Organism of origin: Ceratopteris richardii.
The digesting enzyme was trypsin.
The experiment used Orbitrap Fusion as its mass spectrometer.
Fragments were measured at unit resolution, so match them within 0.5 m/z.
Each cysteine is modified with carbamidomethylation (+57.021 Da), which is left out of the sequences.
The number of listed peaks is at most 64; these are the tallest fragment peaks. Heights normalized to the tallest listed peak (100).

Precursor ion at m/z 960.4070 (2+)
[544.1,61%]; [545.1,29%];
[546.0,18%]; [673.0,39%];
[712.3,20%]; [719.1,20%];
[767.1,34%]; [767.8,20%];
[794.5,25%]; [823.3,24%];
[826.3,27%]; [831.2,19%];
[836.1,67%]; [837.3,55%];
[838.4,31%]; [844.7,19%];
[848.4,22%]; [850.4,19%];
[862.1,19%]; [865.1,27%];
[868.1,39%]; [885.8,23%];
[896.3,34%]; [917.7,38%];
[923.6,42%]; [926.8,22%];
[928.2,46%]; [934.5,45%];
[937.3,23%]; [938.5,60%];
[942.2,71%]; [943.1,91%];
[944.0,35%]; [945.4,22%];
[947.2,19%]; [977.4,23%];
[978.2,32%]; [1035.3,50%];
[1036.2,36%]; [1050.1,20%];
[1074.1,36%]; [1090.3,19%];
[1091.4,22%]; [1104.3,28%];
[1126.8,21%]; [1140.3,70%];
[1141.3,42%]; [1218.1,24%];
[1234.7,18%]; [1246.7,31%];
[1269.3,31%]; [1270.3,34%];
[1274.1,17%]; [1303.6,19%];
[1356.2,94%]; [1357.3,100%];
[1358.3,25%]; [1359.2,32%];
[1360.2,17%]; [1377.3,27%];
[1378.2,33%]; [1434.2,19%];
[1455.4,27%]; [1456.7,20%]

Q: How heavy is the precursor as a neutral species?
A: 1918.799 Da, obtained as 2 × (m/z − 1.00728).

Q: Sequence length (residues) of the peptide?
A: It has 17 residues.

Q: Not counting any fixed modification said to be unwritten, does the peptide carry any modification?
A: None to report.

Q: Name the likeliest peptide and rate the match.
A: EGDYVSEYEEEADSIGK - 99%

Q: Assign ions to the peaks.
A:
y7 719.1
y8 848.4
y9 977.4
y10 1140.3
y11 1269.3
y12 1356.2
y13 1455.4
b8 943.1
y8-NH3 831.2
b8 isotope 944.0
y10 isotope 1141.3
y12 isotope 1357.3